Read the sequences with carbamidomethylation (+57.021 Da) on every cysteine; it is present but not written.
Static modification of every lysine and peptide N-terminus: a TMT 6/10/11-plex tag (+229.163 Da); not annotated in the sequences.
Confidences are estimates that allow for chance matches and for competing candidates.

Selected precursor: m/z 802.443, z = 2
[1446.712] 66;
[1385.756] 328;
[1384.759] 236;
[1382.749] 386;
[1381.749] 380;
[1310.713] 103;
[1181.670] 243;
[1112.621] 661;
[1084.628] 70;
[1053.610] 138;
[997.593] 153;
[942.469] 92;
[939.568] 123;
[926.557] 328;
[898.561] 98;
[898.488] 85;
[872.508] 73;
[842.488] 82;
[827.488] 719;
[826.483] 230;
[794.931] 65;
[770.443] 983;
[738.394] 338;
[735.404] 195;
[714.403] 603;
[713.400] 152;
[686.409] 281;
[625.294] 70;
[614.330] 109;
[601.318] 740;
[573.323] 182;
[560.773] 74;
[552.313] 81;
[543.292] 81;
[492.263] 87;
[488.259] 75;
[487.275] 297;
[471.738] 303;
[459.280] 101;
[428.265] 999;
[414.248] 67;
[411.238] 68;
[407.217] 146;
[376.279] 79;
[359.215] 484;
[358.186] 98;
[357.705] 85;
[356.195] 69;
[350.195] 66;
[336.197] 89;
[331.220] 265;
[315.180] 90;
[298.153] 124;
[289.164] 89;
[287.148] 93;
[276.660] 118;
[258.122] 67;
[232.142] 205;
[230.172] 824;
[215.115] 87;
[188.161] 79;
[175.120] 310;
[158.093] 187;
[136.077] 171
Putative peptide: EQNILVADLM(+15.99)GR (99%)
Modified residues: oxidation on M10
Molecular formula: C65[13C]4H119N18[15N]O22S
Calculated mass: 1602.8602 Da
Bond coverage: 10 of 11
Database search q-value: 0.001
Protein: Lipid II isoglutaminyl synthase (glutamine-hydrolyzing) subunit GatD (gatD, B8G284)
Observed mass: 1602.871 Da
Residues whose order the peaks leave open: L9-M10
Fragment assignments: 175.120 y1+, 232.142 y2+, 492.263 y4+, 359.215 b1+, 487.275 b2+, 601.318 b3+, 714.403 b4+, 827.488 b5+, 926.557 b6+, 997.593 b7+, 1112.621 b8+, 158.093 y1-NH3+, 215.115 y2-NH3+, 315.180 y3-CH4SO+, 428.265 y4-CH4SO+, 543.292 y5-CH4SO+, 713.400 y7-CH4SO+, 826.483 y8-CH4SO+, 939.568 y9-CH4SO+, 1053.610 y10-CH4SO+, 1181.670 y11-CH4SO+, 614.330 y11-H2O++, 331.220 a1+, 459.280 a2+, 573.323 a3+, 686.409 a4+, 898.561 a6+, 1084.628 a8+, 770.443 precursor-CH4SO++, 356.195 internal QNI, 230.172 intact tag

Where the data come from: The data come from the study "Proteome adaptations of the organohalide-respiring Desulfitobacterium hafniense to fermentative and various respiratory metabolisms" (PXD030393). Taxonomy: Desulfitobacterium hafniense DCB-2. Conditions of this sample: strain: DCB-2; material: cells; extract: OFF-Gel peptide fraction; fraction: 01. Proteins were cut into peptides with trypsin. The spectra come from Orbitrap Fusion Lumos, and fragmentation was by HCD.